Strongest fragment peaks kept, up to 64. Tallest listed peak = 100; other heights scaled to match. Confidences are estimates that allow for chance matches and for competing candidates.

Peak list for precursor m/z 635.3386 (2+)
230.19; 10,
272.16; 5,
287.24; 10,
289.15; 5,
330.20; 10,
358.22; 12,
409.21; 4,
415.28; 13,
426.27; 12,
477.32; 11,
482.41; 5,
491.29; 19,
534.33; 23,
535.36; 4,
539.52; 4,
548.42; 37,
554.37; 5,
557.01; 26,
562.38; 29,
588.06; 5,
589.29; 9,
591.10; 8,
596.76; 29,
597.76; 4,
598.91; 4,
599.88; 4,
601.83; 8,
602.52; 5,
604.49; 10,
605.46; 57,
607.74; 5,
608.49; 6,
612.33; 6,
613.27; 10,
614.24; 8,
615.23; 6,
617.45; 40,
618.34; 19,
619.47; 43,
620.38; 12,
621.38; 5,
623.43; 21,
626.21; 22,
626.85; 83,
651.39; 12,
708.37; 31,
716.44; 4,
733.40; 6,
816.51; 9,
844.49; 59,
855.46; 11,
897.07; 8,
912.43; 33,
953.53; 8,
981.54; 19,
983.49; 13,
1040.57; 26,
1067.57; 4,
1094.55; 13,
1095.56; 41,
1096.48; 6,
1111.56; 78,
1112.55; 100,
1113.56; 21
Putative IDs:
1. (+229.16)-GAGFGPQHNR, probability 0.99
Chemical formula: C52[13C]4H85N18[15N]O15
Matched intensity: 44%
Precursor neutral mass: 1268.663 Da
What each peak is: {"289.15": "y2", "426.27": "y3", "554.37": "y4", "651.39": "y5", "708.37": "y6", "855.46": "y7", "912.43": "y8", "983.49": "y9", "287.24": "b1", "358.22": "b2", "415.28": "b3", "562.38": "b4", "619.47": "b5", "716.44": "b6", "844.49": "b7", "981.54": "b8", "491.29": "b8 2+", "1095.56": "b9", "548.42": "b9 2+", "272.16": "y2-NH3", "409.21": "y3-NH3", "330.20": "a2", "534.33": "a4", "816.51": "a7", "953.53": "a8", "1067.57": "a9", "626.21": "prec-H2O 2+", "620.38": "b5 13C", "1096.48": "b9 13C"}

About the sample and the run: Sampled organism(s): Homo sapiens. The study examines which biological processes MYDGF regulates in lung cells, following its identification as a candidate regulator in EGFR wild-type lung adenocarcinoma. Cells from a normal lung fibroblast line, an EGFR wild-type and an EGFR-mutant adenocarcinoma line were treated with control or MYDGF siRNA and compared by TMT 6-plex proteomics. All six runs are strong cation exchange fractions of one pooled TMT mix. The digestion used trypsin. Which instrument and fragmentation? Orbitrap Fusion Lumos and CID. Fragment tolerance: 0.5 m/z.